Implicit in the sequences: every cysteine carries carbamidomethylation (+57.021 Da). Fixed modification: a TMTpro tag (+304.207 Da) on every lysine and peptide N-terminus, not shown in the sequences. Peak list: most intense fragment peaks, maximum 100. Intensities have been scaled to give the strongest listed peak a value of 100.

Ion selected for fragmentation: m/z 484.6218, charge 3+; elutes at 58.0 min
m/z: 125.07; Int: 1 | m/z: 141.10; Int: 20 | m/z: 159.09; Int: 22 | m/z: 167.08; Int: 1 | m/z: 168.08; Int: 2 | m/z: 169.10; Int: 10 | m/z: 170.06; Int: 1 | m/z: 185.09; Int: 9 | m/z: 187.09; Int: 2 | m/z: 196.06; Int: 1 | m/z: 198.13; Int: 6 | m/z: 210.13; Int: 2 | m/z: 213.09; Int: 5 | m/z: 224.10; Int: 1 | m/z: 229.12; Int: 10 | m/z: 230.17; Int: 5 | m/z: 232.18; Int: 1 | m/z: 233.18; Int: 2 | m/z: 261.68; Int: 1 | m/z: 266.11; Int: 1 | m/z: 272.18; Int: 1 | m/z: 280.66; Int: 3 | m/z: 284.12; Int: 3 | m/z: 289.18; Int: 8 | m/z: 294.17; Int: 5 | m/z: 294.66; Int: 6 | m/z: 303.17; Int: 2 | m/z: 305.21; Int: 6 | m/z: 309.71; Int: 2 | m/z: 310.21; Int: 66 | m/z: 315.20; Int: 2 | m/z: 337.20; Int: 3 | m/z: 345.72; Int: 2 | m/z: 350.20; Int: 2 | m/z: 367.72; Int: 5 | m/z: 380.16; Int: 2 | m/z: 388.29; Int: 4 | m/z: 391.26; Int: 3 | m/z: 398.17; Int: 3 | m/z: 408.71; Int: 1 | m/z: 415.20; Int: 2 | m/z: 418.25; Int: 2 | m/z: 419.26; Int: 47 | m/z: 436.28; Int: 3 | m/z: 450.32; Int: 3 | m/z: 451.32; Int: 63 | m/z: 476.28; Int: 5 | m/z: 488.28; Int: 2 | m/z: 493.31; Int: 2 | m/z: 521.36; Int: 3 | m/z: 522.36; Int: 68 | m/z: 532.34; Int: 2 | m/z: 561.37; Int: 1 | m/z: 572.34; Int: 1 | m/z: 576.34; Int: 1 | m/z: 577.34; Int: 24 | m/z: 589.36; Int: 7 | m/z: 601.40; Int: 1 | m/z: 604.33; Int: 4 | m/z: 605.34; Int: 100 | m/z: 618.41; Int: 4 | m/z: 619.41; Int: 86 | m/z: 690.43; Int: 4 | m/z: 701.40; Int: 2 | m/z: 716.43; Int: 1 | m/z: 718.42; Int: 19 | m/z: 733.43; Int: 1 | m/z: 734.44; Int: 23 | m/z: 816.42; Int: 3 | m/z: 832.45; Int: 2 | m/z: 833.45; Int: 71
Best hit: NWLDPAK (prob. 99%)
PTMs: only the fixed ones
Molecular formula: C55[13C]14H108N12[15N]4O17
Calculated mass: 1450.8429 Da
Matched intensity: 85%
Cleavages seen: 6 of 6
Neutral mass: 1450.844 Da
Residues whose order the peaks leave open: none
Ion assignments: y1 +K at 451.32, y2 +A at 522.36, y2^2 at 261.68, y3 +P at 619.41, y3^2 at 310.21, y4 +D at 734.44, y4^2 at 367.72, b1 +N at 419.26, b2 +W at 605.34, b3 +L at 718.42, b4 +D at 833.45, y3-H2O at 601.40, y4-H2O at 716.43, b3-NH3 at 701.40, b4-NH3 at 816.42, a1 at 391.26, a2 at 577.34, a3 at 690.43, PA-CO internal at 141.10, PA internal at 169.10, DP-CO internal at 185.09, DP internal at 213.09, LD internal at 229.12, DPA internal at 284.12, WLD internal at 415.20, immonium W at 159.09, intact tag at 305.21

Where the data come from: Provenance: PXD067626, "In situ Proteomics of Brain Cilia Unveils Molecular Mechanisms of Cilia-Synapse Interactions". The specimen is from Mus musculus. Experimental condition: extract: streptavidin-enriched biotinylated proteins; fraction: fraction 8. Digestion protease: trypsin. Fragmentation method: HCD.